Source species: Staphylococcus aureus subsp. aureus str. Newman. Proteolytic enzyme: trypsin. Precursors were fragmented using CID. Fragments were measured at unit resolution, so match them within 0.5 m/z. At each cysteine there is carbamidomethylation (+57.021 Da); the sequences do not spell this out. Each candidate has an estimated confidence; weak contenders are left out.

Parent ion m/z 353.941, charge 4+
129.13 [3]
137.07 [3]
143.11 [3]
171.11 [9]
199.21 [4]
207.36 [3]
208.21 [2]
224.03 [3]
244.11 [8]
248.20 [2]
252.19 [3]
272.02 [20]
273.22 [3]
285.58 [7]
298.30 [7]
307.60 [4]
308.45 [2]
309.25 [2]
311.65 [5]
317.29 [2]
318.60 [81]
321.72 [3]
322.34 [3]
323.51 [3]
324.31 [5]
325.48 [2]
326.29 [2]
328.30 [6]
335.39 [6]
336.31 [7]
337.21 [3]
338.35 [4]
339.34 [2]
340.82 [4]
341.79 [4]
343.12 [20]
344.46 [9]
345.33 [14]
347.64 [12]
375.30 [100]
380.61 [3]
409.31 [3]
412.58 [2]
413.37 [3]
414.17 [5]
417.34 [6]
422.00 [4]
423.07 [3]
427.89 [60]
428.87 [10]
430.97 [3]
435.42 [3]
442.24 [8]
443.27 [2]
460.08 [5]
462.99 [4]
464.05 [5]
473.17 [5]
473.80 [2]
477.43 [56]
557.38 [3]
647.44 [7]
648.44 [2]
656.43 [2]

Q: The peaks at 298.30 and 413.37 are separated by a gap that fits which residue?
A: The gap amounts to 115.07; the matching residue is aspartate (D) at residue mass 115.03.

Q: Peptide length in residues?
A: The peptide has 12 residues.

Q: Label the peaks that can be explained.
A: 318.60 -> y8+++ | 427.89 -> y7++ | 477.43 -> y8++ | 272.02 -> b2-H2O+ | 343.12 -> b3-H2O+ | 298.30 -> y2+ | 647.44 -> y5+ | 413.37 -> y3+ | 648.44 -> y5+ isotope

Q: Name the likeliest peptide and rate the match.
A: ECAVVAK(+8.01)PHDIR(+10.01) (prob. 0.98)

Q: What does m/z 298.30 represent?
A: The peak at m/z 298.30 is assigned to y2+, which represents the last 2 residues (IR), charge 1+.